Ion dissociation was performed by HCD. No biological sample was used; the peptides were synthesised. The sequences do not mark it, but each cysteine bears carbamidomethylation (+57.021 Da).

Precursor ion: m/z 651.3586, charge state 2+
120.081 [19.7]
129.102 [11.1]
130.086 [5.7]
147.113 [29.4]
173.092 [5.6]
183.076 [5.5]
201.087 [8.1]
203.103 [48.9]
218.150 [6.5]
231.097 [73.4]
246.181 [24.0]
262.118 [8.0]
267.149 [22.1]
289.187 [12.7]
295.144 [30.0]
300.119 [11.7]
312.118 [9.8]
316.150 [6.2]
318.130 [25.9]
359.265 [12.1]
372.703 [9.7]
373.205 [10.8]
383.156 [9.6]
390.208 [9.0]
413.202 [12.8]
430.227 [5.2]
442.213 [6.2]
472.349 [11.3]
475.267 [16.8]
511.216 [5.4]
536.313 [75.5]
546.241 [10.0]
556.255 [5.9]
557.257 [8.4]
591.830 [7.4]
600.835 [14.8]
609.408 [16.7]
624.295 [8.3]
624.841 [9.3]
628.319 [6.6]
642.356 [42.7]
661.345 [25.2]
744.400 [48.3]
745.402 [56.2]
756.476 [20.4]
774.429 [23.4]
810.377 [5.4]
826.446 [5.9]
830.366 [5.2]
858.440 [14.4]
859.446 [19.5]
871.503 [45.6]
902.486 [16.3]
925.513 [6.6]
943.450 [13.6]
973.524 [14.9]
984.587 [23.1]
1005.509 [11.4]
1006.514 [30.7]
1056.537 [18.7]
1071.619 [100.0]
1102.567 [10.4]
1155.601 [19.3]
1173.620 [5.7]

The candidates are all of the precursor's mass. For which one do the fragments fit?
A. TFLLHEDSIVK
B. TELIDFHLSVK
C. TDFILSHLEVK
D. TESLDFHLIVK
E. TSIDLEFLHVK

TESLDFHLIVK, listed as D.

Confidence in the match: 99%
Ions assigned:
- y9, 1071.62
- y9++, 536.31
- b2, 231.10
- a2, 203.10
- y7, 871.50
- p-H2O++, 642.36
- y1, 147.11
- b3, 318.13
- y2, 246.18
- y8, 984.59
- y6, 756.48
- imm F, 120.08
- b10, 1155.60
- b9, 1056.54
- y5, 609.41
- y10++, 600.84
- b8, 943.45
- b4-H2O, 413.20
- y3, 359.27
- b3-H2O, 300.12
- y4, 472.35
- y1-H2O, 129.10
- b5, 546.24
- y10-H2O++, 591.83
- int(SLD), 316.15
- y1-NH3, 130.09
- b7, 830.37